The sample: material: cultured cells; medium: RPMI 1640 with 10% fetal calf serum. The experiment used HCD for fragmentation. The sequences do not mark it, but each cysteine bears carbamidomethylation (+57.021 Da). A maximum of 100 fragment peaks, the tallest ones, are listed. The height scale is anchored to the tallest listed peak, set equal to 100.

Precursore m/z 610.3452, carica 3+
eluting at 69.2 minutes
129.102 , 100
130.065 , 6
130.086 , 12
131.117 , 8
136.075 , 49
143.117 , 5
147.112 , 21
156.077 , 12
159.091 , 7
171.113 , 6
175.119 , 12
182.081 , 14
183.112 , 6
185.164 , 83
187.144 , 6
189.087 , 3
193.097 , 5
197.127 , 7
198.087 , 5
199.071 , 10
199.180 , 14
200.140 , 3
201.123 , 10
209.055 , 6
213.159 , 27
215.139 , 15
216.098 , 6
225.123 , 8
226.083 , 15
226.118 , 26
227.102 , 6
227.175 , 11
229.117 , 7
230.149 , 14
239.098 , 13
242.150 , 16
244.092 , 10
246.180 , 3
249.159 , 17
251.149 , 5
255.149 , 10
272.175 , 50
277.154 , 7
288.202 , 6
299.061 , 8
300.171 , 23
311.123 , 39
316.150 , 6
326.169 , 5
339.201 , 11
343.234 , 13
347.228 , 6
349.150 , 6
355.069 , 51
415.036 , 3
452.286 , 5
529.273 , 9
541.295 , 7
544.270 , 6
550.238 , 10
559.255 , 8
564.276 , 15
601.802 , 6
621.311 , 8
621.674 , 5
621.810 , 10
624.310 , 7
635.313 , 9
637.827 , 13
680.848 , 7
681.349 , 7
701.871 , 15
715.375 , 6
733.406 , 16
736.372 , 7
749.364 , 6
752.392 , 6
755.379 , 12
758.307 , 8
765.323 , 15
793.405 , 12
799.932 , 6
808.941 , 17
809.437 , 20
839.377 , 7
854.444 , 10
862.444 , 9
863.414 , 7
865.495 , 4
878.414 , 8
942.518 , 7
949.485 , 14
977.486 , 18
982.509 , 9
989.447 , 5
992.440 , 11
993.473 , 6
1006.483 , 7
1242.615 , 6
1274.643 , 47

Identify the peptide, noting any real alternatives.
VILTKPEVSEGTEVTVK (99%)

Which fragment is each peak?
129.102 (y1-H2O+), 130.086 (y1-NH3+), 147.112 (y1+), 185.164 (a2+), 213.159 (b2+), 215.139 (y4-NH3++), 246.180 (y2+), 316.150 (internal EVS), 326.169 (internal PEV), 343.234 (internal LTK), 347.228 (y3+), 637.827 (y12++), 701.871 (y13++), 733.406 (y7+), 752.392 (y14++), 799.932 (y15-H2O++), 808.941 (y15++), 809.437 (y15++ M+1), 862.444 (y8+), 949.485 (y9+), 1274.643 (y12+)

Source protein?
Intercellular adhesion molecule 1 (ICAM1, P05362), residues 315 to 331.